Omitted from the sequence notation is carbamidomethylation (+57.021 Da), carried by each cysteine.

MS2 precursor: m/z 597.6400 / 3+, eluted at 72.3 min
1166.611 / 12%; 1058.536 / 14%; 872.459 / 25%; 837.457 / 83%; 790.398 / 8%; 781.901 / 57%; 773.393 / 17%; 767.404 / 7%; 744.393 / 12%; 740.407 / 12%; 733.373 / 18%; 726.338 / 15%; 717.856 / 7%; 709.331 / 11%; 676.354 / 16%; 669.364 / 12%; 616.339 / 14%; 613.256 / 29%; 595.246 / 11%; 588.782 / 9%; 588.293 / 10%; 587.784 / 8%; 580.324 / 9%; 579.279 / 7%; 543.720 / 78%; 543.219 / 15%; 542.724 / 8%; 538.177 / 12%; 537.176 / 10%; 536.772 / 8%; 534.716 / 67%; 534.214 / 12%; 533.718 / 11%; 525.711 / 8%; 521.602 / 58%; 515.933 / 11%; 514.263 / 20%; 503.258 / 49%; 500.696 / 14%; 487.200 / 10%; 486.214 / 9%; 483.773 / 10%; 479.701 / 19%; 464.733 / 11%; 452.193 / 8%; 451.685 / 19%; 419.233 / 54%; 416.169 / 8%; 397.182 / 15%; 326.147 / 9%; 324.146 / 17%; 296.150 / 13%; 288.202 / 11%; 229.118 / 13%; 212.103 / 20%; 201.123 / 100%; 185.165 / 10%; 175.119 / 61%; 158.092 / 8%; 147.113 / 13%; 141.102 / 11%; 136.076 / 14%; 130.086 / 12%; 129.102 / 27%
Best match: DLPNNASEIPAAHKGEK
Confidence: high, 99%
Mods: none
Molecular formula: C76H123N23O27
Monoisotopic mass: 1789.8959 Da
Intensity explained: 43%
Bonds covered: 8 of 16
Residues whose order the peaks leave open: D1-L2, N5-A6, S7-I9, A12-E16
Ion assignments: 201.123: a2 | 837.457: y8 | 521.602: y15+++ | 781.901: y15++ | 419.233: y8++ | 613.256: internal-PNNASE | 129.102: y1-H2O | 733.373: y14++ | 773.393: y15-NH3++ | 676.354: y13++ | 397.182: internal-PNNA | 147.113: y1 | 229.118: b2 | 1166.611: y11 | 669.364: y6 | 130.086: y1-NH3 | 740.407: y7 | 580.324: y5-H2O | 326.147: internal-PNN

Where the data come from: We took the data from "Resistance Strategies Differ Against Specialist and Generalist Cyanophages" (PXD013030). Sample conditions: organism: Synechococcus; treatment: cyanophage infection. Proteolytic enzyme: trypsin. Run on Q Exactive, fragmented with HCD.